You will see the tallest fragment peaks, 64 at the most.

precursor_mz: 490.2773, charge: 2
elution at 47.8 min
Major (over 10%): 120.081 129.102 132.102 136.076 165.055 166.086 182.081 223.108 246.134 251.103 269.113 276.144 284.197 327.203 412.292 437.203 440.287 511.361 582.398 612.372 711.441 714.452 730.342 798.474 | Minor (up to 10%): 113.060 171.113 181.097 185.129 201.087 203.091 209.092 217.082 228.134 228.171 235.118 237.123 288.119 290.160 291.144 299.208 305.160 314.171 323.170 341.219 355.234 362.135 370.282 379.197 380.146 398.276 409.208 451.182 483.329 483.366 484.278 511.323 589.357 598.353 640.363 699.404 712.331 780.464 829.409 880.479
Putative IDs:
1. VKAVLAESY 0.99
Molecular formula: C45H74N10O14
Monoisotopic mass: 978.5386 Da
Precursor error: +1.5 ppm
Explained intensity: 54%
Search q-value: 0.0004
Taxon: Homo sapiens
Observed mass: 978.540 Da
Residues the ladder does not order: none
Fragment ions: 136.08: Imm-Y, 171.11: internal AV, 182.08: y1, 185.13: internal LA, 201.09: internal AE, 217.08: internal ES, 228.17: b2, 251.10: y2-18, 269.11: y2, 284.20: internal AVL, 288.12: internal AES, 299.21: b3, 314.17: internal LAE, 355.23: internal AVLA, 370.28: a4, 380.15: y3-18, 398.28: b4, 412.29: internal KAVL, 451.18: y4-18, 483.37: a5, 511.36: b5, 582.40: b6, 711.44: b7, 780.46: b8-18, 798.47: b8, 880.48: y8

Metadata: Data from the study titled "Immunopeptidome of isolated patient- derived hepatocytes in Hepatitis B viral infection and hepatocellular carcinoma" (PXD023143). The sample under study is from Homo sapiens. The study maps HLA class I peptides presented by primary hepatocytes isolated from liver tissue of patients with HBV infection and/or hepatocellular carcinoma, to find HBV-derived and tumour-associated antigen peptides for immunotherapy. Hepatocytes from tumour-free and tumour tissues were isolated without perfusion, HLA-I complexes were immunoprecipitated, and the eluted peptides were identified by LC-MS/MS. Conditions of this sample: extract: HLA-I bound peptides (immunoprecipitation). No protease was used to prepare these peptides. Spectra from Orbitrap Fusion Lumos, fragmentation method HCD.